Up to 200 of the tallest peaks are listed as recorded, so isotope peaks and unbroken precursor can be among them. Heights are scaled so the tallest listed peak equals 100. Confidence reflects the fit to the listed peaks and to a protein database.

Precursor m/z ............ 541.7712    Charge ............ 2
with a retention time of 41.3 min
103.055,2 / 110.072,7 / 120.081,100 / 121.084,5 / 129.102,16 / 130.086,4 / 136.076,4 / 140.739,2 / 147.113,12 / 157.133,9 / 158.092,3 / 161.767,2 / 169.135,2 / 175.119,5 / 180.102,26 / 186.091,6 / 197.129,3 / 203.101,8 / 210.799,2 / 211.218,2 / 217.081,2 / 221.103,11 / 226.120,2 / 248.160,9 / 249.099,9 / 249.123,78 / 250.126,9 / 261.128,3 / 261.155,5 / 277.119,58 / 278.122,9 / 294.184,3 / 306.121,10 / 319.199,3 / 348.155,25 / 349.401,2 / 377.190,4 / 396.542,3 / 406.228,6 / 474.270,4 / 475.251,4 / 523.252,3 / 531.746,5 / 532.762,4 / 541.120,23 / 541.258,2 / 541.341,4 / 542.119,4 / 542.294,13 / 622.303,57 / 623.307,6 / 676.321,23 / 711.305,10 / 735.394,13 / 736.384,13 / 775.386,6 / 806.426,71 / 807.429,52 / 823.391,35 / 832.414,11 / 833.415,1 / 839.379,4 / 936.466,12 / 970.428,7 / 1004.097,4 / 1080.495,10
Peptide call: FEAISESATK (0.99)
Modified residues: none | Chemical formula: C47H75N11O18 | Calculated monoisotopic mass: 1081.5292 Da | Precursor mass error: -1.2 ppm | Bond coverage: 7 of 9 | Measured neutral mass: 1081.528 Da | Stretches of unproven order: F1-E2, S5-E6
Annotation: 147.113 = y1, 248.160 = y2, 319.199 = y3, 406.228 = y4, 622.303 = y6, 735.394 = y7, 806.426 = y8, 277.119 = b2, 348.155 = b3, 129.102 = y1-H2O, 130.086 = y1-NH3, 249.123 = a2, 532.762 = precursor-H2O++, 217.081 = int. SE, 120.081 = immonium F, 121.084 = immonium F isotope, 250.126 = a2 isotope, 278.122 = b2 isotope, 623.307 = y6 isotope, 807.429 = y8 isotope

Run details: Sample from Drosophila melanogaster. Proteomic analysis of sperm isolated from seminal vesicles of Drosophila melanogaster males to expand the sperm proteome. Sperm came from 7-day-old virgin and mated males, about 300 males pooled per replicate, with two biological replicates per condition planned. Experimental condition: strain: w1118; material: sperm from seminal vesicles; time: 7 days old; medium: cornmeal medium. Proteins were cut into peptides with trypsin. Source instrument: Q Exactive.